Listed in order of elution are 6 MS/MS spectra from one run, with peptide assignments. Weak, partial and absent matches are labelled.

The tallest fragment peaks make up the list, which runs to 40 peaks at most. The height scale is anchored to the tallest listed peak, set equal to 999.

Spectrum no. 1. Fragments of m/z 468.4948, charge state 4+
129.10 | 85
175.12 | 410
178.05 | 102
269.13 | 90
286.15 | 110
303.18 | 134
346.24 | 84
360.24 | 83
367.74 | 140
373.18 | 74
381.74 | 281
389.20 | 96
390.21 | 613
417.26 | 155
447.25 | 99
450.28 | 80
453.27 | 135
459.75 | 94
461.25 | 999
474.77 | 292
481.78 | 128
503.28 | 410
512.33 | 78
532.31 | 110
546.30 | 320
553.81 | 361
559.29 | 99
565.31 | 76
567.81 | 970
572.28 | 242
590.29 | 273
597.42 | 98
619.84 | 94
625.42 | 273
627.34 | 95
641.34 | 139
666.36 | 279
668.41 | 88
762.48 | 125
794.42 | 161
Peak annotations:
| m/z | ion |
|---|---|
| 175.12 | y1 |
| 303.18 | y2 |
| 390.21 | y3 |
| 461.25 | y4 |
| 590.29 | y5 |
| 512.33 | b4 |
| 625.42 | b5 |
| 762.48 | b6 |
| 381.74 | b6^2+ |
| 417.26 | b7^2+ |
| 474.77 | b8^2+ |
| 503.28 | b9^2+ |
| 567.81 | b10^2+ |
| 641.34 | b11^2+ |
| 286.15 | y2-NH3 |
| 373.18 | y3-NH3 |
| 559.29 | b10-NH3^2+ |
| 597.42 | a5 |
Assignment: RAK[Carbamyl]IIHADGEFEASQR
P(correct): 65%
Other contenders: [Carbamyl]-RAKIIHADGEFEASQR (prob. 20%)
The peaks do not settle the modification site.

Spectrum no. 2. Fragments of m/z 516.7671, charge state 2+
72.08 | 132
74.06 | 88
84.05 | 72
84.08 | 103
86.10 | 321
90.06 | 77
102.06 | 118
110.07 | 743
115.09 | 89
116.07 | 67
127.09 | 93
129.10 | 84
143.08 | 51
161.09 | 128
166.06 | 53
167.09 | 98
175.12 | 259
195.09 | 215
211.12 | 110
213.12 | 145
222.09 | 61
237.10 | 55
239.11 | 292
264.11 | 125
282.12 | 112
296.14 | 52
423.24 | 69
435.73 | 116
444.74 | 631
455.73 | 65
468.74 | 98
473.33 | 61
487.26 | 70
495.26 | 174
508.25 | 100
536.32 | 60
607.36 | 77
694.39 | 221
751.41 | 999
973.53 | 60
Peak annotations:
| m/z | ion |
|---|---|
| 175.12 | y1 |
| 423.24 | y3 |
| 536.32 | y4 |
| 607.36 | y5 |
| 694.39 | y6 |
| 751.41 | y7 |
| 444.74 | y8^2+ |
| 282.12 | b2 |
| 435.73 | y8-H2O^2+ |
| 264.11 | b2-H2O |
| 508.25 | prec-NH3^2+ |
| 167.09 | HG-CO internal |
| 195.09 | HG internal |
| 74.06 | Imm-T |
| 86.10 | Imm-L/I |
| 110.07 | Imm-H |
Assignment: [Carbamyl]-THGSALFTR
P(correct): 90%
Molecular formula: C44H69N15O14
Calculated mass: 1031.5148 Da
Explained intensity: 65%
Order taken from the database: F7-T8

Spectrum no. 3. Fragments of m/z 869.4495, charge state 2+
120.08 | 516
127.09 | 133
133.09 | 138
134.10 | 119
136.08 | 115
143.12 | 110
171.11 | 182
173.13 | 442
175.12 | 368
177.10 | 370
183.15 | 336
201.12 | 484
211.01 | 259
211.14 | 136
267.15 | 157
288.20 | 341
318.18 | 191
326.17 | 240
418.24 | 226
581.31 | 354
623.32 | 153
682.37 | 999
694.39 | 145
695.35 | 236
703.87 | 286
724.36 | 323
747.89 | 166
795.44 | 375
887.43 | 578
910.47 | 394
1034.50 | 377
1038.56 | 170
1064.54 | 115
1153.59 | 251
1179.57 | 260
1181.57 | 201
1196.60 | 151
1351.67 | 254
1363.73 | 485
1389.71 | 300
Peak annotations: no ion series assigned
Assignment: not identified

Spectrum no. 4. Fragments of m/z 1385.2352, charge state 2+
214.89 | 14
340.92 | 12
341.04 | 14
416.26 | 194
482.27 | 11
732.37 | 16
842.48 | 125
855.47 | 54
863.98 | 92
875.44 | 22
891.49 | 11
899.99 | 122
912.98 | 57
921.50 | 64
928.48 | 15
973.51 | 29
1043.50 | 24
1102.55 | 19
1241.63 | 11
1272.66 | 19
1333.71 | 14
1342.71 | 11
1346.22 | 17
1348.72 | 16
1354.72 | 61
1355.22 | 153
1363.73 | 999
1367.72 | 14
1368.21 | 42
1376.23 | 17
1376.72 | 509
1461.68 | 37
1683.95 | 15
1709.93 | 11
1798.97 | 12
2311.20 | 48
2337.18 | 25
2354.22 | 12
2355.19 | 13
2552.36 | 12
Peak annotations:
| m/z | ion |
|---|---|
| 416.26 | y3 |
| 732.37 | y6 |
| 973.51 | y8 |
| 1102.55 | y9 |
| 863.98 | y14^2+ |
| 921.50 | y15^2+ |
| 928.48 | b9 |
| 1043.50 | b10 |
| 2354.22 | b21 |
| 1241.63 | y10-NH3 |
| 1709.93 | y14-NH3 |
| 855.47 | y14-NH3^2+ |
| 912.98 | y15-NH3^2+ |
| 2337.18 | b21-NH3 |
| 1376.23 | prec-H2O^2+ |
| 1376.72 | prec-NH3^2+ |
Assignment: SVLGQSQLDDLLAK[Carbamyl]REQINSDLQR
P(correct): 35%

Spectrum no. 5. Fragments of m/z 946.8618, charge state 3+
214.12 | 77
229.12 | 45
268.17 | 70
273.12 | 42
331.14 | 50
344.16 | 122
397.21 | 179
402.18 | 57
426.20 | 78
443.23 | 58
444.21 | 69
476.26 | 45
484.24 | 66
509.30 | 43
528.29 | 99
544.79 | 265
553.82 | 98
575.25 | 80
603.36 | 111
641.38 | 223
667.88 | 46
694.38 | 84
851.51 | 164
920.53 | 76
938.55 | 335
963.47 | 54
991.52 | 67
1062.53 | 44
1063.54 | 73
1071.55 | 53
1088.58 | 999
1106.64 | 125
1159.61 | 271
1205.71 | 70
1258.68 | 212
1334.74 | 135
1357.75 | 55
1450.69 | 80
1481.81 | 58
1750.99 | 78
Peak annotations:
| m/z | ion |
|---|---|
| 991.52 | y9 |
| 1088.58 | y10 |
| 544.79 | y10^2+ |
| 1159.61 | y11 |
| 1258.68 | y12 |
| 1357.75 | y13 |
| 214.12 | b2 |
| 528.29 | b5 |
| 641.38 | b6 |
| 851.51 | b8 |
| 938.55 | b9 |
| 1106.64 | b11 |
| 553.82 | b11^2+ |
| 1205.71 | b12 |
| 603.36 | b12^2+ |
| 1334.74 | b13 |
| 667.88 | b13^2+ |
| 1481.81 | b14 |
| 1750.99 | b17 |
| 1071.55 | y10-NH3 |
| 920.53 | b9-H2O |
| 509.30 | b10-H2O^2+ |
| 229.12 | VE internal |
| 268.17 | PAV internal |
| 397.21 | PAVE internal |
Assignment: [Carbamyl]-AVASRLPLSPAVEFVVAPPFTALESAR
P(correct): 80%

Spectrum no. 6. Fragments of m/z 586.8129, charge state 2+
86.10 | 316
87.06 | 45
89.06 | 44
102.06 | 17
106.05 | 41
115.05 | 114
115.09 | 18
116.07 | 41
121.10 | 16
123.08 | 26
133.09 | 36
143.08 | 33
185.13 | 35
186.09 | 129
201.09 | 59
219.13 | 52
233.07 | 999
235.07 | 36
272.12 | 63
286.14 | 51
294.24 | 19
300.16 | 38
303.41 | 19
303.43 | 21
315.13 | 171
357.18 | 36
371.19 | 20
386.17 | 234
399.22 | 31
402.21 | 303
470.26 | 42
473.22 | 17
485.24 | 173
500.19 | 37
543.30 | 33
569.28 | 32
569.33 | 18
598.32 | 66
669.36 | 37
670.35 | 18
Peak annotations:
| m/z | ion |
|---|---|
| 106.05 | y1 |
| 219.13 | y2 |
| 115.05 | b1 |
| 186.09 | b2 |
| 315.13 | b3 |
| 386.17 | b4 |
| 485.24 | b5 |
| 598.32 | b6 |
| 669.36 | b7 |
| 87.06 | a1 |
| 272.12 | AEA internal |
| 286.14 | ADV internal |
| 300.16 | EAV internal |
| 357.18 | ADVA internal |
| 371.19 | AEAV internal |
| 399.22 | VLAD internal |
| 86.10 | Imm-L/I |
| 102.06 | Imm-E |
Assignment: [Carbamyl]-AAEAVLADVALS
P(correct): 90%
Molecular formula: C50H85N13O19
Calculated mass: 1171.6085 Da
Explained intensity: 46%
Order taken from the database: D8-A10

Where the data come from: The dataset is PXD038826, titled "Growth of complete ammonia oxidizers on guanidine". Sampled organism(s): Candidatus Nitrospira inopinata. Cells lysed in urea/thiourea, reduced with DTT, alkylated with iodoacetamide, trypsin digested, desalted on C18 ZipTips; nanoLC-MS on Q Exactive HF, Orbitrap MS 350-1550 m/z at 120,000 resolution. Digestion was done with trypsin. Instrument: Q Exactive HF, HCD.